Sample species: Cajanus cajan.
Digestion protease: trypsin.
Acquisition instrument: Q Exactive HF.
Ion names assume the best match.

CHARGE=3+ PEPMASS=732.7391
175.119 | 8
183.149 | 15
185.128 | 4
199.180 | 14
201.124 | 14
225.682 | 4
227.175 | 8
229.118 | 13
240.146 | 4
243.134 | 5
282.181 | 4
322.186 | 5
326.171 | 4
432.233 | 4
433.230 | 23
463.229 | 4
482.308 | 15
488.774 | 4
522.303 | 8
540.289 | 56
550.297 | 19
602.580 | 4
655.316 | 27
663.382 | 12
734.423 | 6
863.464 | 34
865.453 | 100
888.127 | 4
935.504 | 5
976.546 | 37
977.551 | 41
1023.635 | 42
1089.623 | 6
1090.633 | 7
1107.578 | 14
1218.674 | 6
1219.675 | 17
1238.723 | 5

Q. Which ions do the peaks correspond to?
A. 175.119 (y1+); 185.128 (int IA); 199.180 (int LI-CO); 201.124 (a2+); 227.175 (int LI); 229.118 (b2+); 243.134 (int EI); 322.186 (int IAH); 326.171 (int PID); 432.233 (b8++); 433.230 (y7++); 463.229 (int PIDH); 488.774 (b9++); 522.303 (a5+); 540.289 (y4+); 550.297 (b5+); 655.316 (y5+); 663.382 (b6+); 734.423 (b7+); 863.464 (b8+); 865.453 (y7+); 976.546 (b9+); 977.551 (b9+ iso1); 1089.623 (b10+); 1090.633 (b10+ iso1); 1107.578 (y9+); 1218.674 (b11+)

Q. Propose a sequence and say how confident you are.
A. VEIAHIAELIELPIDHVER [99%]